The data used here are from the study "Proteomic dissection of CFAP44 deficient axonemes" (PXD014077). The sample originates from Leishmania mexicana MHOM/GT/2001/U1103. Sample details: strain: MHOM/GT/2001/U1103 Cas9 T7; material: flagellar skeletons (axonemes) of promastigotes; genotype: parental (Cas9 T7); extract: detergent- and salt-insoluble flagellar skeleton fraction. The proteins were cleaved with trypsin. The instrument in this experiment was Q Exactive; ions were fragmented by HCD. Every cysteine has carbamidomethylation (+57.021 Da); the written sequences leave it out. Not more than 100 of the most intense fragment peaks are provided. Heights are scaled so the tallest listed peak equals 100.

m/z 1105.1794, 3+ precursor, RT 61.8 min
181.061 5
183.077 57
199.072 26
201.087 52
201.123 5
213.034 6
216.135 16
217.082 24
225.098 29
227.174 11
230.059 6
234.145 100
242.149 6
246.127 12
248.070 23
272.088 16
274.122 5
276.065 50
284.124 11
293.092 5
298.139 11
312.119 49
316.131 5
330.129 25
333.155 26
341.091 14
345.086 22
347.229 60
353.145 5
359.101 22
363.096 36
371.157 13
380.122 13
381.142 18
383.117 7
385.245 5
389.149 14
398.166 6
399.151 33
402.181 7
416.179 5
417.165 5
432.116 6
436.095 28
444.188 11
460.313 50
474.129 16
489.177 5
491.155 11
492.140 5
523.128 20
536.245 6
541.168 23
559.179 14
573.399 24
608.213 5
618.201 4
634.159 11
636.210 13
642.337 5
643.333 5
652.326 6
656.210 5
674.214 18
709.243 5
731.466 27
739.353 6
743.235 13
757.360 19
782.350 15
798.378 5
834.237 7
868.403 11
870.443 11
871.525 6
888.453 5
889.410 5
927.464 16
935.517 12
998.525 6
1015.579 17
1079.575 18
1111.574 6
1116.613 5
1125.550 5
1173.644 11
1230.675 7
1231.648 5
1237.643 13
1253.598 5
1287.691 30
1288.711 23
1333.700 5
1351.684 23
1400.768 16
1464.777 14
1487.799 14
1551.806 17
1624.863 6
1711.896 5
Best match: EAESCDCLQGFQLSHSLGGGTGSGM[+15.9949]GTLLISK (0.99)
Modifications: oxidation on M25
Elemental formula: C136H221N39O51S3
Bond coverage: 16 of 31
Observed mass: 3312.516 Da
Identified fragments: 183.077 -> b2-H2O, 199.072 -> internal ES-H2O, 201.087 -> b2, 201.123 -> internal LS, 216.135 -> y2-H2O, 217.082 -> internal ES, 225.098 -> internal SH, 227.174 -> internal LL, 230.059 -> internal SC-H2O, 234.145 -> y2, 242.149 -> internal LQ, 246.127 -> internal CL-CO, 248.070 -> internal SC, 274.122 -> internal CL, 276.065 -> internal CD, 312.119 -> b3-H2O, 330.129 -> b3, 333.155 -> internal QGF, 345.086 -> internal SCD-H2O, 347.229 -> y3, 363.096 -> internal SCD, 385.245 -> internal GTLL, 389.149 -> internal DCL, 399.151 -> b4-H2O, 402.181 -> internal CLQ, 417.165 -> b4, 436.095 -> internal CDC, 460.313 -> y4, 492.140 -> internal ESCD, 523.128 -> internal SCDC, 559.179 -> b5-H2O, 573.399 -> y5, 674.214 -> b6-H2O, 731.466 -> y7, 834.237 -> b7-H2O, 871.525 -> y9-CH4SO, 888.453 -> y19²⁺, 935.517 -> y9, 1015.579 -> y11-CH4SO, 1079.575 -> y11, 1173.644 -> y13-CH4SO, 1230.675 -> y14-CH4SO, 1231.648 -> y25²⁺, 1237.643 -> y13, 1287.691 -> y15-CH4SO, 1351.684 -> y15, 1400.768 -> y16-CH4SO, 1464.777 -> y16, 1487.799 -> y17-CH4SO, 1551.806 -> y17, 1624.863 -> y18-CH4SO, 1711.896 -> y19-CH4SO